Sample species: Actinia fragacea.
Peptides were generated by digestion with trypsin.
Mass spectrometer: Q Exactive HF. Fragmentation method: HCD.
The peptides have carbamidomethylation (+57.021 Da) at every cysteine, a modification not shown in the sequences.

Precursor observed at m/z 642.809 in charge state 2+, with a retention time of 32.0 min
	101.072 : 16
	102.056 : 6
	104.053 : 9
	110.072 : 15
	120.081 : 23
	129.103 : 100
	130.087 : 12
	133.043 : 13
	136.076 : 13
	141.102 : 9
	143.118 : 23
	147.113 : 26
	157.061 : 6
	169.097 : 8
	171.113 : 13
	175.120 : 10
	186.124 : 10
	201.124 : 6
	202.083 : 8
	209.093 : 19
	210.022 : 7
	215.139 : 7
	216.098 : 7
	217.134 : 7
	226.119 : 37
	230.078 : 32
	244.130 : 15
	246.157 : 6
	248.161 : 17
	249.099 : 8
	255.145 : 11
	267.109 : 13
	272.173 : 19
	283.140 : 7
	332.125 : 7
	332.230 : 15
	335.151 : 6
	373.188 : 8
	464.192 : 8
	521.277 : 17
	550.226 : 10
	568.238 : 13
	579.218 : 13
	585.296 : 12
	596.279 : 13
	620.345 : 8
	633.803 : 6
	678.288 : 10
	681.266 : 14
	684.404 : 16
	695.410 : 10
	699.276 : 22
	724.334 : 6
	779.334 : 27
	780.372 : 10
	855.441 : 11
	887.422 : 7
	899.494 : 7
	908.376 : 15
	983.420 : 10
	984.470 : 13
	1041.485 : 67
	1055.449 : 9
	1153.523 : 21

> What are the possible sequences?
DKGGFCVCLTK, probability 0.99

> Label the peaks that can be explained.
147.113: y1
248.161: y2
521.277: y4
620.345: y5
780.372: y6
984.470: y8
1041.485: y9
585.296: y10 2+
244.130: b2
129.103: y1-H2O
130.087: y1-NH3
226.119: b2-H2O
283.140: b3-H2O
633.803: parent-H2O 2+
120.081: imm. F
133.043: imm. C(cam)

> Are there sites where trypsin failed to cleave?
1 left uncut: after K2.

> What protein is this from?
Profilin (LOC116300304, A0A6P8IC35, Actinia tenebrosa), residues 83 to 93.